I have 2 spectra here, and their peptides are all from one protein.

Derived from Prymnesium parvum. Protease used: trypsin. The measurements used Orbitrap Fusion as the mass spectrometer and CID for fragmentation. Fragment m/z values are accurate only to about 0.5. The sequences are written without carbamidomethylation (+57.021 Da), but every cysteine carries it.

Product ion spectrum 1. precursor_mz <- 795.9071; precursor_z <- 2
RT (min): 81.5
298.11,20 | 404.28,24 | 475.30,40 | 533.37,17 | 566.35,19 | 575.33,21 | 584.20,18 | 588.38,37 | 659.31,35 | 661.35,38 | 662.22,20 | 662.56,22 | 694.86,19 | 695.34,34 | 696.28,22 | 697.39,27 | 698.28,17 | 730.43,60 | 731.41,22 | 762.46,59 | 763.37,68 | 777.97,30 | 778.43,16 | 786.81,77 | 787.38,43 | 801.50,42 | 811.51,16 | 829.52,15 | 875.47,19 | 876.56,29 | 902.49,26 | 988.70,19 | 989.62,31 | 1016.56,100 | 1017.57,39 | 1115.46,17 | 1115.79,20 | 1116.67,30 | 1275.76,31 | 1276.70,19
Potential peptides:
* TTLCVNTAAALAEAGK [secure]
What each peak is:
298.11,20 [b3-H2O] | 404.28,24 [y4] | 475.30,40 [y5] | 533.37,17 [unknown] | 566.35,19 [unknown] | 575.33,21 [b5] | 584.20,18 [unknown] | 588.38,37 [y6] | 659.31,35 [y7] | 661.35,38 [a6] | 662.22,20 [unknown] | 662.56,22 [unknown] | 694.86,19 [unknown] | 695.34,34 [y14 2+] | 696.28,22 [unknown] | 697.39,27 [unknown] | 698.28,17 [unknown] | 730.43,60 [y8] | 731.41,22 [y8 isotope] | 762.46,59 [a7] | 763.37,68 [unknown] | 777.97,30 [unknown] | 778.43,16 [unknown] | 786.81,77 [parent-H2O 2+] | 787.38,43 [unknown] | 801.50,42 [y9] | 811.51,16 [unknown] | 829.52,15 [unknown] | 875.47,19 [unknown] | 876.56,29 [unknown] | 902.49,26 [y10] | 988.70,19 [unknown] | 989.62,31 [unknown] | 1016.56,100 [y11] | 1017.57,39 [y11 isotope] | 1115.46,17 [unknown] | 1115.79,20 [y12] | 1116.67,30 [b11] | 1275.76,31 [y13] | 1276.70,19 [y13 isotope]

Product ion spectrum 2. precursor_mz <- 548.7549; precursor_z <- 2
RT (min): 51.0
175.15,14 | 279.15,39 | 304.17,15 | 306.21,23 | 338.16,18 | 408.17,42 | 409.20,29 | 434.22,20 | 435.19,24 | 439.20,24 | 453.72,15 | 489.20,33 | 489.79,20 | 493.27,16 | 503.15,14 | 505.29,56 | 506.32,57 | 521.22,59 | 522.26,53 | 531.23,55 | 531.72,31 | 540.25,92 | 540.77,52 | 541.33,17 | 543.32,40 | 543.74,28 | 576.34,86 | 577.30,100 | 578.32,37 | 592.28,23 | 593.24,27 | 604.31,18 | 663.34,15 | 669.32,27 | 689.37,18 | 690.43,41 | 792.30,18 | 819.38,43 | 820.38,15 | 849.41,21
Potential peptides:
* YDEIAAQMR [secure]
What each peak is:
175.15,14 [y1] | 279.15,39 [b2] | 304.17,15 [unknown] | 306.21,23 [y2] | 338.16,18 [unknown] | 408.17,42 [b3] | 409.20,29 [unknown] | 434.22,20 [y3] | 435.19,24 [unknown] | 439.20,24 [unknown] | 453.72,15 [unknown] | 489.20,33 [unknown] | 489.79,20 [unknown] | 493.27,16 [a4] | 503.15,14 [b4-H2O] | 505.29,56 [y4] | 506.32,57 [unknown] | 521.22,59 [b4] | 522.26,53 [unknown] | 531.23,55 [unknown] | 531.72,31 [unknown] | 540.25,92 [unknown] | 540.77,52 [unknown] | 541.33,17 [unknown] | 543.32,40 [unknown] | 543.74,28 [unknown] | 576.34,86 [y5] | 577.30,100 [unknown] | 578.32,37 [unknown] | 592.28,23 [b5] | 593.24,27 [unknown] | 604.31,18 [unknown] | 663.34,15 [b6] | 669.32,27 [unknown] | 689.37,18 [y6] | 690.43,41 [unknown] | 792.30,18 [unknown] | 819.38,43 [unknown] | 820.38,15 [unknown] | 849.41,21 [unknown]

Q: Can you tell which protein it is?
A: AAA domain-containing protein (AB1Y20_020639, A0AB34JVR8).

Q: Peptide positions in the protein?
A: YDEIAAQMR (19-27), TTLCVNTAAALAEAGK (69-84).

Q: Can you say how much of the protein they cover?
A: Covered residues: 25/511 (5%).